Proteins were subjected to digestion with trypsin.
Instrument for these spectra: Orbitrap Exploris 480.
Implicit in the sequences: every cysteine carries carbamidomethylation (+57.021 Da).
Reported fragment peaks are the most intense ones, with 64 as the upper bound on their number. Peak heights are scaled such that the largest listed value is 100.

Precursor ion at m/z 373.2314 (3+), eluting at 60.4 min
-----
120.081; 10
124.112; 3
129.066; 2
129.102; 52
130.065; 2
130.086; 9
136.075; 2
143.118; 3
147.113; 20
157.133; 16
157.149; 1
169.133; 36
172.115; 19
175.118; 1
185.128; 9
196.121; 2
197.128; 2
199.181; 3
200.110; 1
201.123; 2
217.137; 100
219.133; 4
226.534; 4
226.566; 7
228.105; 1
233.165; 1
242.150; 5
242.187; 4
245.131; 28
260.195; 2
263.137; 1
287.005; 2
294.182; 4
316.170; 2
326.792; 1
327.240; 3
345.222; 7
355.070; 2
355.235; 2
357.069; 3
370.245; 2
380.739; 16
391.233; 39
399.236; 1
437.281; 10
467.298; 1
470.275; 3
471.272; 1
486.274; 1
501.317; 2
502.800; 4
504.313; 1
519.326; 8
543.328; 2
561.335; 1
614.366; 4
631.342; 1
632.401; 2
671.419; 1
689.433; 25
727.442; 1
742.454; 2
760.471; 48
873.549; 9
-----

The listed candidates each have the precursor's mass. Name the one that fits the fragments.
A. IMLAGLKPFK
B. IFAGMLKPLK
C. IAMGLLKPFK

A, namely IMLAGLKPFK. b and y ions matched to peaks: 14 for A, 3 for B and 11 for C.

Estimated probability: 99%
Annotated peaks: imm F = 120.08 | int AG = 129.07 | y1-H2O = 129.10 | y1-NH3 = 130.09 | y1 = 147.11 | int LA-CO = 157.13 | int LA = 185.13 | y3(2+) = 196.12 | a2 = 217.14 | int LAG = 242.15 | int LK = 242.19 | b2 = 245.13 | y2 = 294.18 | int MLA = 316.17 | y6(2+) = 345.22 | int LAGL = 355.24 | int AGLK = 370.25 | y7(2+) = 380.74 | y3 = 391.23 | y8(2+) = 437.28 | b5 = 486.27 | y4-H2O = 501.32 | y9(2+) = 502.80 | y4 = 519.33 | y6 = 689.43 | y7 = 760.47 | y8 = 873.55